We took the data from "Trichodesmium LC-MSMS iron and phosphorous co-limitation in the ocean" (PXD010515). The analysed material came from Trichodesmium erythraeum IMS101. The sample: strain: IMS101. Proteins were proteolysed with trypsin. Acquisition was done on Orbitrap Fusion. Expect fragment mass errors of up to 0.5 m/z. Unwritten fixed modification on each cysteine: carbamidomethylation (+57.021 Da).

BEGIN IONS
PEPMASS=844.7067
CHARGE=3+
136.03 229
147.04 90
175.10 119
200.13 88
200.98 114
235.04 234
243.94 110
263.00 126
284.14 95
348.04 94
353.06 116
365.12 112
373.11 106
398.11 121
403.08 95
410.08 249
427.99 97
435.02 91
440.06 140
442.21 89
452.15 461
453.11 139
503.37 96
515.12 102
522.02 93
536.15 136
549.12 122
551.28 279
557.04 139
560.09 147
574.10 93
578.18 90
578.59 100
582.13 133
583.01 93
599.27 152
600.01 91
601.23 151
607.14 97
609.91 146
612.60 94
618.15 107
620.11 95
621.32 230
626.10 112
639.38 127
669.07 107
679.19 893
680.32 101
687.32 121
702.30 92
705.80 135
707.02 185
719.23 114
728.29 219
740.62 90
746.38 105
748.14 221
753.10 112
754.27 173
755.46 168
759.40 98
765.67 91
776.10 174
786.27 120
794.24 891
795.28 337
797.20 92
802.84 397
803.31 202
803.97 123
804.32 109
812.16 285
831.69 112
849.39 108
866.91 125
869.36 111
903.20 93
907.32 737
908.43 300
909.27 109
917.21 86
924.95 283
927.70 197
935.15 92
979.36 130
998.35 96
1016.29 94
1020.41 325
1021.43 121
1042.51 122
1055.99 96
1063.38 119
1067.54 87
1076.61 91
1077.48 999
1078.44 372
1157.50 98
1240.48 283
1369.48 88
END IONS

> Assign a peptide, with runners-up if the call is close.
{"DFFM[+15.9949]SATEAM[+15.9949]EYGIIDQVYNR": 0.99}

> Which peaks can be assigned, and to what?
ion	m/z
immonium Y	136.03
y1	175.10
b2	263.00
b3	410.08
y3	452.15
y3 iso1	453.11
y4	551.28
b4	557.04
b10^2	582.13
b5-H2O	626.10
y5	679.19
y5 iso1	680.32
b12^2	728.29
y6	794.24
y6 iso1	795.28
y7	907.32
y7 iso1	908.43
a8	917.21
b9	1016.29
y8	1020.41
y8 iso1	1021.43
y9	1077.48
y9 iso1	1078.44
y10	1240.48
y11	1369.48

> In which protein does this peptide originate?
ATP-dependent Clp protease proteolytic subunit (clpP, Q115M5), residues 170 to 190.